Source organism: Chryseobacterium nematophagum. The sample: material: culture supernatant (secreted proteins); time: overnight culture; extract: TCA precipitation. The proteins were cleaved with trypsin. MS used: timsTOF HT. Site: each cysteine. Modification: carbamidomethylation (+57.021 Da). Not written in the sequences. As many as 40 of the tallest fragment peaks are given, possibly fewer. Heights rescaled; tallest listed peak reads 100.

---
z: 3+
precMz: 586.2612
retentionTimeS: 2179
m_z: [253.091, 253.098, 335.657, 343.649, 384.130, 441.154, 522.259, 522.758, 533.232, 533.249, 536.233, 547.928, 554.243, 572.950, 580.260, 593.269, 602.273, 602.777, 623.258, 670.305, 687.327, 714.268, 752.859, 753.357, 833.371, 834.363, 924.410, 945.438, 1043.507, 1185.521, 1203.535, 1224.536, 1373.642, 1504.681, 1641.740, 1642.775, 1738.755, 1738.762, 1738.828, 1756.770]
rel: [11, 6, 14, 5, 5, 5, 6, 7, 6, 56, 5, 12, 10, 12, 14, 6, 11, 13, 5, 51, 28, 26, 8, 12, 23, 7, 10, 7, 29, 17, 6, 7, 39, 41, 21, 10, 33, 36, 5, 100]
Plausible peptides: {"DHMGICPLYHGWDR": "99%"}
Elemental formula: C77H109N23O21S2
Monoisotopic mass: 1755.7610 Da
Matched intensity: 80%
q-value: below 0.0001
Residues the ladder does not order: P7-L8, G11-R14
Annotated peaks: y4 at 533.249, y5 at 670.305, y5++ at 335.657, y6 at 833.371, y8 at 1043.507, y8++ at 522.259, y9 at 1203.535, y9++ at 602.273, y11 at 1373.642, y11++ at 687.327, y12 at 1504.681, y12++ at 752.859, y13 at 1641.740, b2 at 253.091, b3 at 384.130, b4 at 441.154, b5 at 554.243, b6 at 714.268, b8 at 924.410, b10 at 1224.536, y9-H2O at 1185.521, y9-H2O++ at 593.269, b5-H2O at 536.233, p-H2O+++ at 580.260, p at 1756.770, y8++ isotope at 522.758, y9++ isotope at 602.777, y12++ isotope at 753.357